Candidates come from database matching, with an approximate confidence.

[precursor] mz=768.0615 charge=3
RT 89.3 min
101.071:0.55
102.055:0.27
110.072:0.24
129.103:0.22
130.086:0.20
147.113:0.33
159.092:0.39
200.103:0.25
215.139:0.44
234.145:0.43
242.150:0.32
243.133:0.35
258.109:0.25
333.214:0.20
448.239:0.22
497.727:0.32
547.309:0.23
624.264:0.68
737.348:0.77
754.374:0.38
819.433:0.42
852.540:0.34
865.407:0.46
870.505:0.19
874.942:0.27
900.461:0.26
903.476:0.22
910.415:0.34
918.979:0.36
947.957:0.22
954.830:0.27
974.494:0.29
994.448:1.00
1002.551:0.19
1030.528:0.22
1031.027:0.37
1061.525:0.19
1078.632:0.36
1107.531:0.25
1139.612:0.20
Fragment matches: y1+ +K (147.113); y7+ (910.415); y17++ (1030.528); b2+ +LE (243.133); b8+ (852.540); b10+ +PE (1078.632); y1-H2O+ (129.103); y1-NH3+ (130.086); a2+ (215.139); internal AAV (242.150); imm. Q (101.071); imm. E (102.055); imm. W (159.092); y17++ isotope (1031.027)
Best match: LEAAVRIVPEWQDYDQEIK (high)
PTMs: none | Formula: C104H160N26O33 | Monoisotopic mass: 2301.1641 Da | Intensity explained: 35% | Order not fixed by the main ion series: L1-E2, A3-V8, P9-E10, W11-Q12, D13-I18

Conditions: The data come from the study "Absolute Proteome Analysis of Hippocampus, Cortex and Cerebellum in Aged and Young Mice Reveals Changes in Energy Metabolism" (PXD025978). Species sampled: Mus musculus. Conditions of this sample: strain: C57BL/10J; extract: SDS lysate, MED FASP LysC and trypsin digest. The protein sample was treated with trypsin for digestion. Instrument and fragmentation method: Q Exactive HF, HCD.